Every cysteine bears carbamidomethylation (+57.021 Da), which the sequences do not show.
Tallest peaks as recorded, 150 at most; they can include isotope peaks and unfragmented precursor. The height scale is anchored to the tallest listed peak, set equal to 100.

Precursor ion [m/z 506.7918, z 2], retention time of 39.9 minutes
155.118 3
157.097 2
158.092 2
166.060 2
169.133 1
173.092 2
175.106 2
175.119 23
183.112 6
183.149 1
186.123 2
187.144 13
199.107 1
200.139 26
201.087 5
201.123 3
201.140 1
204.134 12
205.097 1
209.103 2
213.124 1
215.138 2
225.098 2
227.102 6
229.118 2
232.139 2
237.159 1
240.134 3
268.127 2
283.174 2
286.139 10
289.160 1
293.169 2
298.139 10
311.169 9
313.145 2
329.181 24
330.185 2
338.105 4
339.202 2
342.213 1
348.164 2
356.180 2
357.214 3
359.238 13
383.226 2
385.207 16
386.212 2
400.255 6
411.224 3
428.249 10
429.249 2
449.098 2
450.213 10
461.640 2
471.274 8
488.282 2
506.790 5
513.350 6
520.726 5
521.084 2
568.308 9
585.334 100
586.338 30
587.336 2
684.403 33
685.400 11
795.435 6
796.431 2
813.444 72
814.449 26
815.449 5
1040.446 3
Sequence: AKEVPEAIR
Confidence: 0.99
Modified residues: none | Elemental formula: C44H77N13O14 | Theoretical neutral mass: 1011.5713 Da | Explained intensity: 78% | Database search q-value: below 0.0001 | Protein: Small ribosomal subunit protein uS5 (rpsE, Q5LW41) | Protein positions: 63-71 | Stretches of unproven order: A7-I8
Ion assignments: 585.334 [y5]; 813.444 [y7]; 684.403 [y6]; 586.338 [y5 M+1]; 200.139 [b2]; 814.449 [y7 M+1]; 329.181 [b3]; 175.119 [y1]; 359.238 [y3]; 685.400 [y6 M+1]; 298.139 [internal-PEA]; 428.249 [b4]; 311.169 [b3-H2O]; 568.308 [y5-NH3]; 471.274 [y8++]; 400.255 [a4]; 183.112 [b2-NH3]; 795.435 [y7-H2O]; 227.102 [internal-PE]; 201.087 [internal-EA]; 506.790 [parent++]; 815.449 [y7 M+2]; 357.214 [internal-KEV]; 201.123 [internal-EV-CO]; 411.224 [b4-NH3]; 488.282 [y4]; 339.202 [internal-KEV-H2O]; 158.092 [y1-NH3]; 293.169 [y5++]; 429.249 [b4 M+1]; 173.092 [internal-EA-CO]; 229.118 [internal-EV]; 330.185 [b3 M+1]; 201.140 [b2 M+1]; 342.213 [y3-NH3]; 199.107 [internal-PE-CO]

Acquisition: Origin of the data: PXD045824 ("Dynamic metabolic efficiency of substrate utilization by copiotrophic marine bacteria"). The study's record names Alteromonas macleodii and Ruegeria pomeroyi DSS-3. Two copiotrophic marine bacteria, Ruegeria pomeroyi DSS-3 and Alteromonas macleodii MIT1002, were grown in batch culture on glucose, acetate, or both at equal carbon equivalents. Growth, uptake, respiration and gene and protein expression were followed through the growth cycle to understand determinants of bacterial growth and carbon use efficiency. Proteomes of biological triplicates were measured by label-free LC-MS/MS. Sample conditions: strain: DSS-3; material: cells; medium: acetate. The proteins were cleaved with trypsin. The data come from Orbitrap Fusion.